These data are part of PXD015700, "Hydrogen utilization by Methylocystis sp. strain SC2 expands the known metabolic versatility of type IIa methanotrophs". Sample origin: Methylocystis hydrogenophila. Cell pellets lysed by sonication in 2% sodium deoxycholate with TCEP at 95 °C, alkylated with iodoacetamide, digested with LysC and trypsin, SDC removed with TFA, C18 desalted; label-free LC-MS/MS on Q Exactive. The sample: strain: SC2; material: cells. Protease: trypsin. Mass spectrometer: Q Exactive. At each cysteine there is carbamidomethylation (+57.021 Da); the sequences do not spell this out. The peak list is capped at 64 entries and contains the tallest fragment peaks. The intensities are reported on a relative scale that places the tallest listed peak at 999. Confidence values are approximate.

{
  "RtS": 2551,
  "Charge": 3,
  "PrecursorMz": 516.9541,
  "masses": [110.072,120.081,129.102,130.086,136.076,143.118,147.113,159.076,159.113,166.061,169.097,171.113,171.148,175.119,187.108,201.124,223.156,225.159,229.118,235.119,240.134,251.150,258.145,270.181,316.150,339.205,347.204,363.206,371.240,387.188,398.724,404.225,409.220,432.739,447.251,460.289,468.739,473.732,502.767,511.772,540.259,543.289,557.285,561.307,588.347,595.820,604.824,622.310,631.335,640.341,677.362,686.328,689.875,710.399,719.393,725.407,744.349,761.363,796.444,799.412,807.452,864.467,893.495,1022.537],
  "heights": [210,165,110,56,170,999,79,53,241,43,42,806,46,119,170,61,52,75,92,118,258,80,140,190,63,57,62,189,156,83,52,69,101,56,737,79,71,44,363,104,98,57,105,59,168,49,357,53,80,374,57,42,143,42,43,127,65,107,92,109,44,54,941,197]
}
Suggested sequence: AVVASVEPAHQLTAR
Confidence in the match: high, 99%
Backbone bonds with an ion: 12 of 14; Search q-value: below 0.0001; Precursor neutral mass: 1547.840 Da; Stretches of unproven order: A1-V2, T13-A14
Labelled peaks:
  175.119 y1
  347.204 y3
  460.289 y4
  588.347 y5
  725.407 y6
  363.206 y6++
  796.444 y7
  398.724 y7++
  893.495 y8
  447.251 y8++
  1022.537 y9
  511.772 y9++
  561.307 y10++
  604.824 y11++
  640.341 y12++
  689.875 y13++
  171.113 b2
  270.181 b3
  502.767 y9-H2O++
  595.820 y11-H2O++
  631.335 y12-H2O++
  143.118 a2
  159.076 internal-AS
  159.113 internal-SV-CO
  169.097 internal-PA
  187.108 internal-SV
  201.124 internal-VE-CO
  229.118 internal-VE
  240.134 internal-VAS-H2O
  258.145 internal-VAS
  316.150 internal-SVE
  387.188 internal-ASVE
  110.072 H immonium